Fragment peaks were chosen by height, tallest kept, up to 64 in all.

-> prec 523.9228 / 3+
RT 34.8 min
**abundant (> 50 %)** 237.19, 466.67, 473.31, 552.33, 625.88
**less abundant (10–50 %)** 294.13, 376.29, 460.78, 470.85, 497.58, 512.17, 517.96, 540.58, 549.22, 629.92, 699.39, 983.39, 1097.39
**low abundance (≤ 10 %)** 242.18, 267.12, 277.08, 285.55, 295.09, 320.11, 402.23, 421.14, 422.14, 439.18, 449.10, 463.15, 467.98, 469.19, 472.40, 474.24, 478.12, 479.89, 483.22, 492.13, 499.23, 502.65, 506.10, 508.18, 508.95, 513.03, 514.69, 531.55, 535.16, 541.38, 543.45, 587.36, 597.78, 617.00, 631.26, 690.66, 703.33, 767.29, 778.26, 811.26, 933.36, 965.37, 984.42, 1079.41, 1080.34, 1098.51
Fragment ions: 376.29 y1 +K(+229.16); 473.31 y2 +P; 237.19 y2++; 587.36 y3 +N; 294.13 y3++; 470.85 y6++ +HSE; 552.33 y7++ +Y; 625.88 y8++ +F; 699.39 y9++ +F; 466.67 y9+++; 320.11 b3 +GDF; 767.29 b6 +FYH; 983.39 b8 +SE; 492.13 b8++; 1097.39 b9 +N; 549.22 b9++; 597.78 b10++ +P; 460.78 y9-H2O+++; 449.10 b4-H2O; 965.37 b8-H2O; 483.22 b8-H2O++; 1079.41 b9-H2O; 439.18 a4; 517.96 precursor-H2O+++; 474.24 y2 iso1; 984.42 b8 iso1; 1098.51 b9 iso1
Peptide matches:
* GDFFYHSENPK(+229.16) - confident, 99%
Elemental formula: C70[13C]4H101N16[15N]O21
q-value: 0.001
Species: Homo sapiens
Neutral mass: 1568.747 Da
Order taken from the database: G1-D2, S7-E8

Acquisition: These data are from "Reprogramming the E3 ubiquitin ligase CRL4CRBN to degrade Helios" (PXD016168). Origin (species): Homo sapiens. Experimental condition: run type: fraction series; strain: Jurkat; material: cells; health: T-cell acute lymphoblastic leukemia cell line; time: 4 hours; tmt channels: vehicle (DMSO) x3, ALV1 1 µM, ALV2 1 µM; fraction: 5. The protein sample was treated with trypsin for digestion. Data were collected with CID fragmentation on Orbitrap Fusion Lumos. Fragment m/z values are accurate only to about 0.5.